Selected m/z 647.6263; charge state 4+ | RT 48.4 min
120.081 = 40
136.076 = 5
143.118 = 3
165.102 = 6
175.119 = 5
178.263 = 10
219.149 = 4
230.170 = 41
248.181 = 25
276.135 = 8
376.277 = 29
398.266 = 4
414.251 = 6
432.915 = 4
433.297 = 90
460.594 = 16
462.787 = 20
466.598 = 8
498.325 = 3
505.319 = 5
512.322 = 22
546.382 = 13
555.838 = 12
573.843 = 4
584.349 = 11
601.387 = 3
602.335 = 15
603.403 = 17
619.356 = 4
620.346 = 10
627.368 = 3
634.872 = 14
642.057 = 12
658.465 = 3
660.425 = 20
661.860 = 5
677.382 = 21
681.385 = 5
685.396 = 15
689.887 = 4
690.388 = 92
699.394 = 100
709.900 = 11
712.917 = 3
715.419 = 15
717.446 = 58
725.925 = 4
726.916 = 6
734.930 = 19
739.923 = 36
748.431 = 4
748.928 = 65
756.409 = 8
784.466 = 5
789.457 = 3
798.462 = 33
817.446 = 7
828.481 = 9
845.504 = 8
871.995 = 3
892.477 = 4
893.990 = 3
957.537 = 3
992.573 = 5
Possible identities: {"[TMT6plex]-AK[TMT6plex]HEVSGETVVFQGGGLGK[TMT6plex]": "99%"}
Mods: a TMT 6/10/11-plex tag on the N-terminus, a TMT 6/10/11-plex tag on K2 and a TMT 6/10/11-plex tag on K19; Formula: C107[13C]12H194N27[15N]3O33; Calculated mass: 2586.4738 Da; Precursor error: +0.9 ppm; Share of listed intensity explained: 72%; Cleavages seen: 17 of 18; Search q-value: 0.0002; Order not fixed by the main ion series: A1-K2
Annotated peaks:
mz,ion
120.081,imm. F
230.170,cleaved tag
276.135,FQ internal
376.277,y1
398.266,b3++
432.915,b8+++
433.297,y2
462.787,b4++
466.598,b9+++
512.322,b5++
546.382,y3
555.838,b6++
584.349,b7++
603.403,y4
658.465,b2
660.425,y5
690.388,b9-H2O++
699.394,b9++
717.446,y6
739.923,b10-H2O++
748.928,b10++
789.457,b11-H2O++
798.462,b11++
828.481,y7-NH3
845.504,y7
871.995,b12++
992.573,y8

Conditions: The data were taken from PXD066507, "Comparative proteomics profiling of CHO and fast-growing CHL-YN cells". Source species: Cricetulus griseus. Conditions of this sample: tmt channels: CHO-K1-IgG cells, CHL-YN-IgG cells, lung tissue (triplicates); fraction: 12. The peptides result from digestion with trypsin. MS2 spectra: HCD, acquired on Orbitrap Fusion Lumos.